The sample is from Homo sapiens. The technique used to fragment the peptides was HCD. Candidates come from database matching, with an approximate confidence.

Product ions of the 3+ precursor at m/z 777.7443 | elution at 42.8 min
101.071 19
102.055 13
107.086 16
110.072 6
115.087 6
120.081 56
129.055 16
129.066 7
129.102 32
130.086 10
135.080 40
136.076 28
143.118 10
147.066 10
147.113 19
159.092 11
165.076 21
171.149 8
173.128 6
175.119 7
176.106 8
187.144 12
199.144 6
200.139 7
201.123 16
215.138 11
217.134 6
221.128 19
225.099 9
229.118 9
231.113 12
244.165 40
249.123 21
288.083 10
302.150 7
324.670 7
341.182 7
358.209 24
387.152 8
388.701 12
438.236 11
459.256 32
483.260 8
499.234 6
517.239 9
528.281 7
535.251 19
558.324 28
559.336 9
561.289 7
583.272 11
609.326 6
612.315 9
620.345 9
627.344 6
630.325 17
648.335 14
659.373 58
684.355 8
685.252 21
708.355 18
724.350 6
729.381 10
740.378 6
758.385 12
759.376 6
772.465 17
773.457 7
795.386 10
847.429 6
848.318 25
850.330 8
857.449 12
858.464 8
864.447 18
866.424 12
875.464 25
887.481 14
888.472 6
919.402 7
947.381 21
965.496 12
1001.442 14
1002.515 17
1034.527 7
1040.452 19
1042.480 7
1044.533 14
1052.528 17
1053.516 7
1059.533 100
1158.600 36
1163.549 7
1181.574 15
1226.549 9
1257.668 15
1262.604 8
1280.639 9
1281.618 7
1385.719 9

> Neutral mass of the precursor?
Subtract 1.00728 from the m/z and multiply the result by 3: 2330.211 Da.

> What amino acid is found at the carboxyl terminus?
K, lysine.

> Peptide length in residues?
Length: 22 residues.

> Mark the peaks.
147.113 is y1 +K, 244.165 is y2 +P, 358.209 is y3 +N, 459.256 is y4 +T, 558.324 is y5 +V, 659.373 is y6 +T, 887.481 is y8 +DL, 1002.515 is y9 +D, 1059.533 is y10 +G, 1158.600 is y11 +V, 1257.668 is y12 +V, 1385.719 is y13 +Q, 857.449 is y17++, 388.701 is b7++, 1044.533 is b20++, 129.102 is y1-H2O, 130.086 is y1-NH3, 341.182 is y3-NH3, 221.128 is y4-H2O++, 684.355 is y13-H2O++, 758.385 is b7-H2O, 288.083 is int GDD, 387.152 is int VGDD, 101.071 is immonium Q, 120.081 is immonium F

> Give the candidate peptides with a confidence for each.
  [+42.0106]-QKFTASAGIQVVGDDLTVTNPK (prob. 98%)

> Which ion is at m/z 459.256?
You are looking at y4 at m/z 459.256, which corresponds to the last 4 residues (TNPK), charge 1+.

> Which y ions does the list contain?
y1, y2, y3, y4, y5, y6, y8, y9, y10, y11, y12, y13 and y17.